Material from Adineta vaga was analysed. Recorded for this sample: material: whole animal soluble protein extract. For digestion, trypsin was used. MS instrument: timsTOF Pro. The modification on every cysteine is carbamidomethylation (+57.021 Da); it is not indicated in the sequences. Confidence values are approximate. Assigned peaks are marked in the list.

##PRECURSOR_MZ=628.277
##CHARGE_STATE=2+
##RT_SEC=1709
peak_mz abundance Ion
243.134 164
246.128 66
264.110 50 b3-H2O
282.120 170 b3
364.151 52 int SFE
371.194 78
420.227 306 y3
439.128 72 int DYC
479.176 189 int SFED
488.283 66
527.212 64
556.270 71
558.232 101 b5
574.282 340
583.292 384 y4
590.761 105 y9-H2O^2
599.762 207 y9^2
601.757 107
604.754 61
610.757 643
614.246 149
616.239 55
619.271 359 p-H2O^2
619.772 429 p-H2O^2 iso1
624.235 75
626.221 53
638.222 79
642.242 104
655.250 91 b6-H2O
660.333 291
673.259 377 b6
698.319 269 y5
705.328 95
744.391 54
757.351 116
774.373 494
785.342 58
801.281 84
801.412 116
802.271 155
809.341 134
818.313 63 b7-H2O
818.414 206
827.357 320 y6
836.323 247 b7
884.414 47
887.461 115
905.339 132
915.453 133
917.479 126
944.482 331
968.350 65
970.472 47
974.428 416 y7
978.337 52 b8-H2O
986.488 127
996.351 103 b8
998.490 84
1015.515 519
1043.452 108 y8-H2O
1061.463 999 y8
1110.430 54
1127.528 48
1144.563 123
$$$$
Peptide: GHSFEDYCLK, firm
Formula: C55H78N14O18S
Monoisotopic mass: 1254.5339 Da
Explained intensity: 48%
Bonds covered: 8 of 9